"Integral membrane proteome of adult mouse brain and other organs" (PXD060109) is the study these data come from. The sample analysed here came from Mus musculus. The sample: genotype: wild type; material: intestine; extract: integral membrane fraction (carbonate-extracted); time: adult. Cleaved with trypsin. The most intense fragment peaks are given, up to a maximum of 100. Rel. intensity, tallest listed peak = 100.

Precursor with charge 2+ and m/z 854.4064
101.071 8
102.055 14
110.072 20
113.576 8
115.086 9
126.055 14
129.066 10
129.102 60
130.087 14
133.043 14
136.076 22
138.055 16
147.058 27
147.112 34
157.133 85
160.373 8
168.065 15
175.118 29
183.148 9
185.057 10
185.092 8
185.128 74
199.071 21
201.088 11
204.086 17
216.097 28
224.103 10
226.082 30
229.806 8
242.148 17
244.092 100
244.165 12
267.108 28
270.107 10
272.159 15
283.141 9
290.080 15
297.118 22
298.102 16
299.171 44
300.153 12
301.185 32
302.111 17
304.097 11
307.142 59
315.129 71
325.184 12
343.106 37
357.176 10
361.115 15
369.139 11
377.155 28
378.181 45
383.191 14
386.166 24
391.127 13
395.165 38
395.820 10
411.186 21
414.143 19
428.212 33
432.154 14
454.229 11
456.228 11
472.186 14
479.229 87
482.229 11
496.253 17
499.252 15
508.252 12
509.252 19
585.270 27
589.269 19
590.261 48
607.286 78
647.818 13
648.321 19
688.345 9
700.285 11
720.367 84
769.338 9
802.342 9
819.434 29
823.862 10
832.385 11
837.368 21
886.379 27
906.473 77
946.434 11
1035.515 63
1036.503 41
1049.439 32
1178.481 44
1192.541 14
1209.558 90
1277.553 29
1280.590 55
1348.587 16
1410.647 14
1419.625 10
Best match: ALNEAC[Propionamide]ESVIQTAC[Carbamidomethyl]K
Match probability: 90%
Mods: propionamide on C6 and carbamidomethylation on C14; Chemical formula: C69H118N20O26S2; Explained intensity: 59%; Bonds covered: 13 of 14; Protein: Golgi apparatus protein 1 (Glg1, Q61543); Protein positions: 498-512; Taxon: Mus musculus; Residues the ladder does not order: A1-L2
Peak annotations:
imm. Q 101.071
imm. E 102.055
y1-H2O 129.102
y1-NH3 130.087
imm. C(cam) 133.043
y1 147.112
a2 157.133
b2 185.128
int EA 201.088
int NE-CO 216.097
int NE-H2O 226.082
int IQ 242.148
int NE 244.092
int NEA-H2O 297.118
b3 299.171
int C[Propionamide]E 304.097
y2 307.142
int NEA 315.129
int LNE 357.176
y3 378.181
int C[Propionamide]ES 391.127
b4-NH3 411.186
b4 428.212
y4 479.229
b5-NH3 482.229
b5 499.252
y9-H2O++ 509.252
y5-H2O 589.269
y5-NH3 590.261
y5 607.286
y6 720.367
b7 802.342
y7 819.434
y8 906.473
y9 1035.515
y10-NH3 1192.541
y10 1209.558
y11 1280.590